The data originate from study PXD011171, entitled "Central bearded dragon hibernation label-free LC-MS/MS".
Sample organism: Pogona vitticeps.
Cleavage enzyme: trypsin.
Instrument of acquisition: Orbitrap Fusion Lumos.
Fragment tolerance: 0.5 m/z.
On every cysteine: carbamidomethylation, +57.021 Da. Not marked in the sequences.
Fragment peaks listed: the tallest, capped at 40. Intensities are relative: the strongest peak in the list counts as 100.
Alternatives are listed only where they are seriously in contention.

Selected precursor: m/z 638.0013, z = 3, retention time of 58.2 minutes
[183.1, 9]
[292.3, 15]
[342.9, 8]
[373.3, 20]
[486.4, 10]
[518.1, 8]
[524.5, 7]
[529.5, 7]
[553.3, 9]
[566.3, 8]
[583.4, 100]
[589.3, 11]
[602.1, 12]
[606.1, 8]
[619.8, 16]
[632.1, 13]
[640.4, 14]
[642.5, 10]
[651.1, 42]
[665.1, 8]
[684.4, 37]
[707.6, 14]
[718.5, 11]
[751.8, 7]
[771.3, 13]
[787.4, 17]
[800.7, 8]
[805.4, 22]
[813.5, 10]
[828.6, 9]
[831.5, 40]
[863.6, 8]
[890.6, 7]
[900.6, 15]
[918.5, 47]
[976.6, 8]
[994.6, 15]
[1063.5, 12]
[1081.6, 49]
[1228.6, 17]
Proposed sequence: KMESLESLYFTPIPTR
Certainty: 99%
Mods: none
Elemental formula: C87H138N20O26S
Theoretical neutral mass: 1910.9812 Da
Precursor mass error: +0.5 ppm
Matched intensity: 70%
Cleavages seen: 9 of 15
Source protein: Nuclear mitotic apparatus protein 1 isoform X1 (NUMA1, A0ABM5FVN3)
Protein's organism: Pogona vitticeps
Observed mass: 1910.982 Da
Order not shown by the fragments: K1-L5, P14-R16
Marked peaks: {"y(3)": 373.3, "y(4)": 486.4, "y(5)": 583.4, "y(5)++": 292.3, "y(6)": 684.4, "y(6)++": 342.9, "y(7)": 831.5, "y(8)": 994.6, "b(5)": 589.3, "b(6)": 718.5, "b(7)": 805.4, "b(8)": 918.5, "b(9)": 1081.6, "b(10)": 1228.6, "y(5)-NH3": 566.3, "y(7)-H2O": 813.5, "y(8)-H2O": 976.6, "b(7)-H2O": 787.4, "b(8)-H2O": 900.6, "b(9)-H2O": 1063.5, "a(8)": 890.6, "prec-H2O+++": 632.1}